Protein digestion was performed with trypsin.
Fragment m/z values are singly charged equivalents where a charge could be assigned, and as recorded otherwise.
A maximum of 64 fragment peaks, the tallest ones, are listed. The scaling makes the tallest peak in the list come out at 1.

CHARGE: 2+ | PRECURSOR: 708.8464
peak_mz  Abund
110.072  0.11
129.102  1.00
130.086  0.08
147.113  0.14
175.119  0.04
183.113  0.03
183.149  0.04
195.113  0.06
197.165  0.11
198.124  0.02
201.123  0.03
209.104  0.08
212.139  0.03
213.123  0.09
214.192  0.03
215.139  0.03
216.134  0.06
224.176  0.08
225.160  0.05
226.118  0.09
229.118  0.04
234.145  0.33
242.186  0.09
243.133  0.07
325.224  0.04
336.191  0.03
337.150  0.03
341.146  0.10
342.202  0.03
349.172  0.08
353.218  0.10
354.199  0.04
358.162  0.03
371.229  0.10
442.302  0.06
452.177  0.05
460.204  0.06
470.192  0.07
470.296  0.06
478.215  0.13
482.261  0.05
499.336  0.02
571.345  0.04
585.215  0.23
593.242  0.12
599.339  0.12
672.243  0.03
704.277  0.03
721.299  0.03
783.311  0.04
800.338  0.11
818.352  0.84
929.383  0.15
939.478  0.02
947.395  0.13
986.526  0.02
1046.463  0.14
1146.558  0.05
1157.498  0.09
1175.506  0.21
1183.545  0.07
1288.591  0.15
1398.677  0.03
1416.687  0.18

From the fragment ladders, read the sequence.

The precursor sits at m/z 708.8464 with charge 2+, so the neutral mass is 1415.678 Da.

From the C-terminus, the y series, with water plus one proton (19.018) as its origin:
y1 147.113: +128.095 = K
y2 234.145: +87.032 = S
y3 349.172: +115.027 = D
y4 478.215: +129.043 = E
y5 593.242: +115.027 = D
y6 721.299: +128.057 = Q
y7 818.352: +97.053 = P
y8 947.395: +129.043 = E
y9 1046.463: +99.068 = V
y10 1175.506: +129.043 = E
y11 1288.591: +113.085 = L/I
End of the y ladder to MH+: 128.09 = K

In the b series, reading runs from the N-terminus and begins at a proton (1.007):
b2 242.186: +241.179 = a gap (could be K + L/I, in either order)
b3 371.229: +129.043 = E
b4 470.296: +99.067 = V
b5 599.339: +129.043 = E
b(n) 939.478: +340.139 = a gap (residues unknown)
b(n) 1183.545: +244.067 = a gap (could be D + E, in either order)
Remainder from the last b ion to MH+ minus water: 215.13 = a gap (could be K + S, in either order)

The match is the peptide KLEVEPQDEDSK. Its calculated mass is 1415.678 Da. Caveat: nothing in these steps tells L from I.

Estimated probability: 0.99
Marked peaks:
| m/z | ion |
|---|---|
| 129.102 | y_1-H2O |
| 130.086 | y_1-NH3 |
| 147.113 | y_1 |
| 198.124 | internal PQ-CO |
| 201.123 | internal EV-CO |
| 214.192 | a_2 |
| 215.139 | internal LE-CO |
| 216.134 | y_2-H2O |
| 224.176 | b_2-H2O |
| 225.160 | b_2-NH3 |
| 226.118 | internal PQ |
| 229.118 | internal EV |
| 234.145 | y_2 |
| 242.186 | b_2 |
| 243.133 | internal LE |
| 341.146 | internal PQD |
| 342.202 | internal LEV |
| 349.172 | y_3 |
| 353.218 | b_3-H2O |
| 354.199 | b_3-NH3 |
| 358.162 | internal EVE |
| 371.229 | b_3 |
| 442.302 | a_4 |
| 460.204 | y_4-H2O |
| 470.192 | internal EPQD |
| 470.296 | b_4 |
| 478.215 | y_4 |
| 571.345 | a_5 |
| 585.215 | internal PQDED |
| 593.242 | y_5 |
| 599.339 | b_5 |
| 672.243 | internal PQDEDS |
| 704.277 | y_6-NH3 |
| 721.299 | y_6 |
| 800.338 | y_7-H2O |
| 818.352 | y_7 |
| 929.383 | y_8-H2O |
| 939.478 | b_8 |
| 947.395 | y_8 |
| 1046.463 | y_9 |
| 1157.498 | y_10-H2O |
| 1175.506 | y_10 |
| 1183.545 | b_10 |
| 1288.591 | y_11 |
| 1416.687 | prec |